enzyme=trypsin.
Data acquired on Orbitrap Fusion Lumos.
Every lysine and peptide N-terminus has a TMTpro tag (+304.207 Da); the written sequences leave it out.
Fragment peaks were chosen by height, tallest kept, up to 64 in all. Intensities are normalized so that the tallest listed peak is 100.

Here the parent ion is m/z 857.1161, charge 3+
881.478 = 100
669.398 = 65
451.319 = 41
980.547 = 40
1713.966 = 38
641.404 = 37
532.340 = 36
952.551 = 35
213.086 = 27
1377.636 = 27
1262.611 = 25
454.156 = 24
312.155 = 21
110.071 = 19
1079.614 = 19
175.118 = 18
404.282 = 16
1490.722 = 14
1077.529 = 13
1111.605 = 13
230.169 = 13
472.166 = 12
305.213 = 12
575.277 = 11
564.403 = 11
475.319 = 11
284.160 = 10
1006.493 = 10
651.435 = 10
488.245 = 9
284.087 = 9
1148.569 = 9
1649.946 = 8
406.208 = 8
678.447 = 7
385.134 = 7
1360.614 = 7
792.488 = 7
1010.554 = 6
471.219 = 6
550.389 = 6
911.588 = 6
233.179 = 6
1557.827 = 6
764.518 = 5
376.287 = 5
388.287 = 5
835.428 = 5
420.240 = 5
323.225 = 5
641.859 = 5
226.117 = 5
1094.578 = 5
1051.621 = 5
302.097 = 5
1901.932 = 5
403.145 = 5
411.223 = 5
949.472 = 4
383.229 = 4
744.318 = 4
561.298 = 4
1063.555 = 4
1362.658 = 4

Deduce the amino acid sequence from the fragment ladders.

Precursor at m/z 857.1161 and 3+, hence neutral mass 2568.326 Da.

y series, C-terminal end first, starting from the mass of water plus a proton (19.018):
y1 175.118: +156.100 = R
y 488.245: +313.127 = an unread stretch
y 575.277: +87.032 = S
y 835.428: +260.151 = a gap (could be F + L/I, in either order)
y 949.472: +114.044 = N
y 1006.493: +57.021 = G
y 1077.529: +71.036 = A
y 1148.569: +71.040 = A
y 1262.611: +114.042 = N
y 1377.636: +115.025 = perhaps D
y 1490.722: +113.086 = L/I
Spacing between the final y ion and MH+: 1078.61 = an unread stretch

For the b series, read from the N-terminus and start from a proton (1.007):
b1 404.282: +403.275 = V with the terminal +304.21
b2 475.319: +71.037 = A
b3 532.340: +57.021 = G
b4 669.398: +137.058 = H
b6 881.478: +212.080 = a gap (could be D + P, in either order)
b7 980.547: +99.069 = V
b8 1079.614: +99.067 = V

Together the steps give VAGH[212.080 Da]VVL[115.025 Da]NAAGN[260.151 Da]S[313.127 Da]R, with each open stretch written as its mass. L is written for L/I.

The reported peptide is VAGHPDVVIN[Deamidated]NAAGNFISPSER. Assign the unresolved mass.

The gap of 212.080 is PD, calculated 212.080.
The gap of 115.025 is N[Deamidated], calculated 115.027.
The gap of 260.151 is FI, calculated 260.152.
The gap of 313.127 is PSE, calculated 313.127.
Total: 2568.326 Da calculated, 2568.326 Da from the precursor.

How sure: high, 98%
Matched peaks:
- imm H, 110.071
- y1, 175.118
- int. PD, 213.086
- whole tag, 305.213
- int. PDV, 312.155
- a1, 376.287
- b1, 404.282
- int. PDVV, 411.223
- y4-NH3, 471.219
- b2, 475.319
- y4, 488.245
- b3, 532.340
- y5, 575.277
- a4, 641.404
- b4, 669.398
- y7, 835.428
- b6, 881.478
- y8, 949.472
- a7, 952.551
- b7, 980.547
- y9, 1006.493
- a8, 1051.621
- y10, 1077.529
- b8, 1079.614
- y11, 1148.569
- y12, 1262.611
- y13-NH3, 1360.614
- y13, 1377.636
- y14, 1490.722